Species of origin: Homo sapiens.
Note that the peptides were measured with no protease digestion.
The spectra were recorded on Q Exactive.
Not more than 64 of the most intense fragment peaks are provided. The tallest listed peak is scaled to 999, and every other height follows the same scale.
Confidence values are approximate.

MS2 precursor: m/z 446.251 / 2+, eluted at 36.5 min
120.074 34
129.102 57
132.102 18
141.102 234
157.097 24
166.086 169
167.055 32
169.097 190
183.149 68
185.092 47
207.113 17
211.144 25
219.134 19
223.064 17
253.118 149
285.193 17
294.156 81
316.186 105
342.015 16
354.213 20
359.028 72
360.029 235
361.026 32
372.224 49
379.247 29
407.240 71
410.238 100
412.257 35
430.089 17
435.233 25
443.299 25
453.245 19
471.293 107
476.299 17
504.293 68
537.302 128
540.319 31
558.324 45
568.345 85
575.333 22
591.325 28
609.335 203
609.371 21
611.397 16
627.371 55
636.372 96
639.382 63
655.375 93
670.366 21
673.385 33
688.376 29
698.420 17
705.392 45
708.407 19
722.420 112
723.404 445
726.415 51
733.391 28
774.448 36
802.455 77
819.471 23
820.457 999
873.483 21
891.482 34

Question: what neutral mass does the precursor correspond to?
In daltons, 890.487, from (m/z − 1.00728) × 2.

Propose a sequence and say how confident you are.
- APSVKGVSF - 99%

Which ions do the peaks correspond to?
129.102: internal GV-CO
141.102: a2
157.097: internal GV
166.086: y1
169.097: b2
185.092: internal PS
253.118: y2
285.193: internal VKG
372.224: internal SVKG
412.257: internal PSVK
537.302: y5
540.319: b6
568.345: internal PSVKGV
636.372: y6
639.382: b7
698.420: a8
705.392: y7-H2O
708.407: b8-H2O
723.404: y7
726.415: b8
820.457: y8
Apparently also in the isolation window: APIGVHPSL/2 at m/z 445.76, with y1 132.102, y2 219.134, y3 316.186, y4 453.245, b6 575.333, y6 609.335, y7 722.420, y8 819.471